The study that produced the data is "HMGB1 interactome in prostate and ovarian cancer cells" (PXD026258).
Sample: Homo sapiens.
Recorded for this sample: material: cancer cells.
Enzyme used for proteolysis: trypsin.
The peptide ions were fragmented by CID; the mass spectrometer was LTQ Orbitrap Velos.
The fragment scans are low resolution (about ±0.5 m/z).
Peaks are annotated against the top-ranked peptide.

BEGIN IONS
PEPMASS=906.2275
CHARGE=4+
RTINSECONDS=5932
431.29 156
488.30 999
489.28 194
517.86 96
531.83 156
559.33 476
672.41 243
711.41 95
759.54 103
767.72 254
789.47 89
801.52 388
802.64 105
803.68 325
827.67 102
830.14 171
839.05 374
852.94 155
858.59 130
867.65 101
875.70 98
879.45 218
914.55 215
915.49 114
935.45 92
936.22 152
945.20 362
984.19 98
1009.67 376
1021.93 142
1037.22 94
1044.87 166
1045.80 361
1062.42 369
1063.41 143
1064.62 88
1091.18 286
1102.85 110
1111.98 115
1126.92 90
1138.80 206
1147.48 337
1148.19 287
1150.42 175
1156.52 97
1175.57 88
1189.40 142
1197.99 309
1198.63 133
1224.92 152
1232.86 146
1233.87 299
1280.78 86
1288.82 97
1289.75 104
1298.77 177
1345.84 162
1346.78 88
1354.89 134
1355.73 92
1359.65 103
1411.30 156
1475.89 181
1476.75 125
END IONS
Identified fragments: 431.29: y4; 488.30: y5; 489.28: y5 isotope; 531.83: b11 2+; 559.33: y6; 672.41: y7; 711.41: b14 2+; 801.52: y8; 802.64: y8 isotope; 803.68: b16 2+; 830.14: b17-H2O 2+; 839.05: b17 2+; 867.65: y16 2+; 879.45: b18-H2O 2+; 914.55: y9; 915.49: y9 isotope; 936.22: b19-H2O 2+; 945.20: b19 2+; 1044.87: y20 2+; 1062.42: b11; 1063.41: b11 isotope; 1091.18: b21 2+; 1147.48: b22 2+; 1156.52: y11; 1197.99: b23 2+; 1233.87: b24 2+; 1280.78: y24 2+; 1345.84: b26-H2O 2+; 1354.89: b26 2+; 1411.30: b27 2+; 1475.89: b28 2+
Likeliest peptide: GNYSERVGAGAPVYLAAVLEYLTAEILELAGNAAR (confidence 99%)
Theoretical neutral mass: 3620.8839 Da
Bonds covered: 16 of 34